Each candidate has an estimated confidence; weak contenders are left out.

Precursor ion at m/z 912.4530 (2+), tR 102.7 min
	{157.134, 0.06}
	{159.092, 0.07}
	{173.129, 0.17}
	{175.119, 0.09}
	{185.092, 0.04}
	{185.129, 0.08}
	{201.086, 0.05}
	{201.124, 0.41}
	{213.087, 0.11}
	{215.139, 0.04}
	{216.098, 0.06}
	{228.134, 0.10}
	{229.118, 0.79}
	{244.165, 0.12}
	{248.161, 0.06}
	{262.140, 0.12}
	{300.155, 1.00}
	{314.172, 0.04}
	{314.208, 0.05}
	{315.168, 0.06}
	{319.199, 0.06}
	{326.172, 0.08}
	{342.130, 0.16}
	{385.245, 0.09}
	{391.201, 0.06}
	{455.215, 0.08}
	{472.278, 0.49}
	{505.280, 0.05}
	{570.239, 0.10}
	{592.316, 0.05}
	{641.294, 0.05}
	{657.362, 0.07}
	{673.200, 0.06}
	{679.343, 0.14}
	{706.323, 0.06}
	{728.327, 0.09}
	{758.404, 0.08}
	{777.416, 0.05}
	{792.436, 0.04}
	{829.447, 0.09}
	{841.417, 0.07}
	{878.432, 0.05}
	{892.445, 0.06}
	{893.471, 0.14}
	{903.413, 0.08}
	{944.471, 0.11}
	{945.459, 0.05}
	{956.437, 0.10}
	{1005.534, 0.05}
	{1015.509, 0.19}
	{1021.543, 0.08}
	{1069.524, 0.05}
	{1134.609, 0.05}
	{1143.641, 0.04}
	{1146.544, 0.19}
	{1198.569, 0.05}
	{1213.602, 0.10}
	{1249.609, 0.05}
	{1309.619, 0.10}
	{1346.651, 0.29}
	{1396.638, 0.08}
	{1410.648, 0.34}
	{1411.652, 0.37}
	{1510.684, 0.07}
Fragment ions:
a2	173.129
b2	201.124
y2	262.140
b3	314.208
internal-LNS	315.168
internal-PLD	326.172
y4	472.278
y6	657.362
y7	758.404
y8	829.447
y9	944.471
y10	1015.509
y11	1146.544
y12	1309.619
y13	1396.638
y14	1510.684
Call: SLLNSYMADATGQPLDK 99%
PTMs: none
Calculated monoisotopic mass: 1822.8771 Da
Mass error: +7.9 ppm
Intensity explained: 29%
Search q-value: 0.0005

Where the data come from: Protease: trypsin. Analysis was carried out on Q Exactive.